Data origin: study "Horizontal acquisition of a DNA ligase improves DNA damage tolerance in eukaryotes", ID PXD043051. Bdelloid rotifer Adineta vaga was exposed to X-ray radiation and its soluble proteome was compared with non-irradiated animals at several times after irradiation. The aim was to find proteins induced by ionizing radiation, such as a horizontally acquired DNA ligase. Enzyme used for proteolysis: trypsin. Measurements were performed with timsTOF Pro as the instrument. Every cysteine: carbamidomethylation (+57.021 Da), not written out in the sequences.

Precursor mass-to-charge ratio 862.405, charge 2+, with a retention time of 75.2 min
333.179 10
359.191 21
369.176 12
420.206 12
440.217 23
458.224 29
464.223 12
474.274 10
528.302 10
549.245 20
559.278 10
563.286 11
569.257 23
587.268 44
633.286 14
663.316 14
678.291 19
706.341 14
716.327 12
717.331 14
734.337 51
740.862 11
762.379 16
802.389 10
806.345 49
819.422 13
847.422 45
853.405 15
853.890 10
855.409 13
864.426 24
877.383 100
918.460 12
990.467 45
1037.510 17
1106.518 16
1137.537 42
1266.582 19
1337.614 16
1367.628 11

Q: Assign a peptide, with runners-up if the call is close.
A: {"TN[Deamidated]GLAEFIAQEEMNR": 0.95}

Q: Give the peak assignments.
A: 369.18 [b4-H2O+], 420.21 [y3+], 440.22 [b5-H2O+], 458.22 [b5+], 549.25 [y4+], 569.26 [b6-H2O+], 587.27 [b6+], 678.29 [y5+], 706.34 [a7+], 716.33 [b7-H2O+], 734.34 [b7+], 806.35 [y6+], 819.42 [a8+], 847.42 [b8+], 853.41 [parent-H2O++], 853.89 [parent-NH3++], 877.38 [y7+], 918.46 [b9+], 990.47 [y8+], 1137.54 [y9+], 1266.58 [y10+], 1337.61 [y11+]

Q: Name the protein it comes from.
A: Uncharacterized protein (EDS130_LOCUS10682, A0A813Q3G6, Adineta ricciae), residues 181 to 195; number of other genes with the same peptide: 1.

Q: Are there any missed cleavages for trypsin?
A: No, none.

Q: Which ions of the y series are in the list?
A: y3, y4, y5, y6, y7, y8, y9, y10 and y11.

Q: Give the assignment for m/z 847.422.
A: m/z 847.422 is due to b8+, that is, the first 8 residues (TNGLAEFI), charge 1+.